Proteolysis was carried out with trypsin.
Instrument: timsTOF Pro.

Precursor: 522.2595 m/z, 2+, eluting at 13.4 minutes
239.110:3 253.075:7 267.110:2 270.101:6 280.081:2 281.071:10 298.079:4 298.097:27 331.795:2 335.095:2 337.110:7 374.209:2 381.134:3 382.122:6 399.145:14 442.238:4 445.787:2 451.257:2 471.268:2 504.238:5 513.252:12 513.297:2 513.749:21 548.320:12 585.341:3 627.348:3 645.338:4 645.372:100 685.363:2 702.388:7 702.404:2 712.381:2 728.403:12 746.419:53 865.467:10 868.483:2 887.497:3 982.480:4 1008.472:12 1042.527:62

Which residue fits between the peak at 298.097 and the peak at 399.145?
The difference is 101.048, which corresponds to threonine (T), residue mass 101.048.

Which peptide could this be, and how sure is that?
1) C[Carbamidomethyl]HTPPLYR: 0.99

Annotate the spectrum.
548.32 y4, 645.37 y5, 746.42 y6, 442.24 y7²⁺, 298.10 b2, 399.15 b3, 728.40 y6-H2O, 865.47 y7-H2O, 381.13 b3-H2O, 270.10 a2, 513.25 parent-H2O²⁺, 513.75 parent-NH3²⁺, 374.21 internal PLY

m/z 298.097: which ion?
The signal at m/z 298.097 is annotated b2: the first 2 residues (CH), charge 1+.

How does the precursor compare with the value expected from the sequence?
With a calculated m/z of 522.2582, the error comes to +2.5 ppm.

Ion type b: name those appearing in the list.
b2 and b3.

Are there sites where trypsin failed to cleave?
None were missed.